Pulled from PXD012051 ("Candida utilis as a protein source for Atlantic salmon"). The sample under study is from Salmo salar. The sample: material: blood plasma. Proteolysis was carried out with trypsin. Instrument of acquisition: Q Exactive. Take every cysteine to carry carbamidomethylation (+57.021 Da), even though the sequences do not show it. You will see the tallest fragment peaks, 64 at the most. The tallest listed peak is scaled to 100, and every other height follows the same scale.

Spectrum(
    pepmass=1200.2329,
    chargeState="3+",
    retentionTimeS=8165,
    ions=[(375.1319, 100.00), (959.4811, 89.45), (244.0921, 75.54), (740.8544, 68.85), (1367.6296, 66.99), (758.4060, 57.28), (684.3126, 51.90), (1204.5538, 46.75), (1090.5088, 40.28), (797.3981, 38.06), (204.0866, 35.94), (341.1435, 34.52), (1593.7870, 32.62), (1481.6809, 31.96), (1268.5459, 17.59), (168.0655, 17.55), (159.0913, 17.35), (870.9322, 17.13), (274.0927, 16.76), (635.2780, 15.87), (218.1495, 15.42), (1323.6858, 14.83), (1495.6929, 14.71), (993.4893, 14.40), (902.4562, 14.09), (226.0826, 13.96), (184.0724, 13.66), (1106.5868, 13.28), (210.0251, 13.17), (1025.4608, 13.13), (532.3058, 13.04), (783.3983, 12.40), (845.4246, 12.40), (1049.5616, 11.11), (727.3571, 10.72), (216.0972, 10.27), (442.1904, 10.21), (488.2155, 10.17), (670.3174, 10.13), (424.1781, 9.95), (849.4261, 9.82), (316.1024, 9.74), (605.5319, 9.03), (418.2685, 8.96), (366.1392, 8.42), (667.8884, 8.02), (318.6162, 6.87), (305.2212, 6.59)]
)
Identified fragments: 375.1319 (b3); 959.4811 (y10); 244.0921 (b2); 740.8544 (b12^2); 1367.6296 (b11); 758.4060 (y7); 684.3126 (b11^2); 1204.5538 (y12); 1090.5088 (y11); 797.3981 (b13^2); 341.1435 (PEN internal); 1593.7870 (b13); 1268.5459 (b10); 870.9322 (b14^2); 635.2780 (b5); 218.1495 (y2); 1495.6929 (y15); 902.4562 (y9); 226.0826 (b2-H2O); 532.3058 (y5); 845.4246 (y8); 216.0972 (a2); 442.1904 (PENT internal); 488.2155 (b4); 418.2685 (y4)
Ranked matches:
* NEMLFMEVHHVLIFFTDGAYNMGGSPENTVAK (very high)
PTMs: none
Molecular formula: C161H240N40O48S3
Theoretical neutral mass: 3597.6731 Da
Mass error: +1.1 ppm
Intensity explained: 74%
Bond coverage: 19 of 31
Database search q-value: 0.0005
Residues the ladder does not order: N1-E2, M6-H10, F15-D17, G18-Y20, P26-E27, T29-V30, A31-K32